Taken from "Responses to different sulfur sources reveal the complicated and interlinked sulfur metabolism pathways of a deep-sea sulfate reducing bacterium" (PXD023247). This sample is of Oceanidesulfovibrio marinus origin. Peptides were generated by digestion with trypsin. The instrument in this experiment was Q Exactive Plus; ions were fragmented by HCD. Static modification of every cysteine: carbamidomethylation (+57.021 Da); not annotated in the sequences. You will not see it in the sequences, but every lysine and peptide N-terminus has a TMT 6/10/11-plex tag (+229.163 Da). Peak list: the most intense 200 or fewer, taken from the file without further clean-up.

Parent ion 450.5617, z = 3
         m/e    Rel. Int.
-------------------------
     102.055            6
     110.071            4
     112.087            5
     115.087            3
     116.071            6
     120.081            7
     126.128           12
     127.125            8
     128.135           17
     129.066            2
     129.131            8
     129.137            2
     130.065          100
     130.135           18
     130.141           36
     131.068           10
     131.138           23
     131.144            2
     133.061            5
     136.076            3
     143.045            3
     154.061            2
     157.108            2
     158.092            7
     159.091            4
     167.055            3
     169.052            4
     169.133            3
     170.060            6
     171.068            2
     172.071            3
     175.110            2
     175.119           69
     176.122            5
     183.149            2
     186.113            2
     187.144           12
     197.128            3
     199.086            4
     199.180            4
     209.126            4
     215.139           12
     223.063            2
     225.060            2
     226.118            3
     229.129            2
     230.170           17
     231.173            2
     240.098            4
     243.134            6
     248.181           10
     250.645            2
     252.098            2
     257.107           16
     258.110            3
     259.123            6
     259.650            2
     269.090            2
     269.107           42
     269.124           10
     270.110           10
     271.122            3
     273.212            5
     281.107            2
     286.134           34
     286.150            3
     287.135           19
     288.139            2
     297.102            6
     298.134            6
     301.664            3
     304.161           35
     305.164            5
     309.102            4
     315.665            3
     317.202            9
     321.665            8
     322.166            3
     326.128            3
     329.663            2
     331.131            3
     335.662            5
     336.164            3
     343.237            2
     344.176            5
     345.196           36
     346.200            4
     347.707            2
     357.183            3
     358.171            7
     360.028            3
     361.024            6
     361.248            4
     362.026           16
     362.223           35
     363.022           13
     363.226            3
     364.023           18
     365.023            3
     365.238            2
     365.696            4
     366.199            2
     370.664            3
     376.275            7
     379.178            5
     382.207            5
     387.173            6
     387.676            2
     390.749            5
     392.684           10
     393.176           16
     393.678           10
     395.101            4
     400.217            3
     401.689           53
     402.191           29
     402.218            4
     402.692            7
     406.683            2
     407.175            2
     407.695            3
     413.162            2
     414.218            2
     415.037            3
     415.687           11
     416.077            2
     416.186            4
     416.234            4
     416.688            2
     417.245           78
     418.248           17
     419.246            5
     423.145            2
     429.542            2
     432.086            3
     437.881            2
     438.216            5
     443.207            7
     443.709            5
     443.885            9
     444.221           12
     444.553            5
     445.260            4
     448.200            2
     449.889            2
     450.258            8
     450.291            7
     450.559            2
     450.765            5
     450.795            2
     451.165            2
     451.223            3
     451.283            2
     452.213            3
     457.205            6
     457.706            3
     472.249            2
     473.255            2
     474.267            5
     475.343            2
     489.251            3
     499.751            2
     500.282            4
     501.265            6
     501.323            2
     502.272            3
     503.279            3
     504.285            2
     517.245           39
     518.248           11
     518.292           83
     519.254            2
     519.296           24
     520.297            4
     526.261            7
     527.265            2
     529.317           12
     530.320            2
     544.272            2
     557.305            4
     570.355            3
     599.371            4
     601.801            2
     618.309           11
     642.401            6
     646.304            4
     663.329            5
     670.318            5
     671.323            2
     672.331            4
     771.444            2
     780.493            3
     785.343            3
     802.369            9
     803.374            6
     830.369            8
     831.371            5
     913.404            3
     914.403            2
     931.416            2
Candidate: DWDWTLER
Confidence: 98%
Modifications: only the fixed ones; Molecular formula: C59[13C]4H89N14[15N]O18; Matched intensity: 42%; Bonds covered: 6 of 7; Neutral mass: 1348.663 Da
Peak identities: imm E at 102.055 | imm R-NH3 at 112.087 | reporter at 126.128 | reporter at 127.125 | reporter at 128.135 | reporter at 129.131 | reporter at 129.137 | reporter at 130.135 | reporter at 130.141 | reporter at 131.138 | reporter at 131.144 | y1-H2O at 157.108 | y1-NH3 at 158.092 | imm W at 159.091 | y1 at 175.119 | y1 M+1 at 176.122 | y3++ at 209.126 | intact tag at 230.170 | intact tag M+1 at 231.173 | y4-H2O++ at 250.645 | y4++ at 259.650 | y2-H2O at 286.150 | y2 at 304.161 | y2 M+1 at 305.164 | a1 at 317.202 | y5-NH3++ at 344.176 | b1 at 345.196 | b1 M+1 at 346.200 | y3-NH3 at 400.217 | y6-NH3++ at 401.689 | y6-NH3++ M+1 at 402.191 | y6-NH3++ M+2 at 402.692 | y3 at 417.245 | y3 M+1 at 418.248 | precursor+++ at 450.559 | y4-H2O at 500.282 | y4-NH3 at 501.265 | y4-NH3 M+1 at 502.272 | y4 at 518.292 | y4 M+1 at 519.296 | y4 M+2 at 520.297 | a3 at 618.309 | b3 at 646.304 | y6-NH3 at 802.369 | y6-NH3 M+1 at 803.374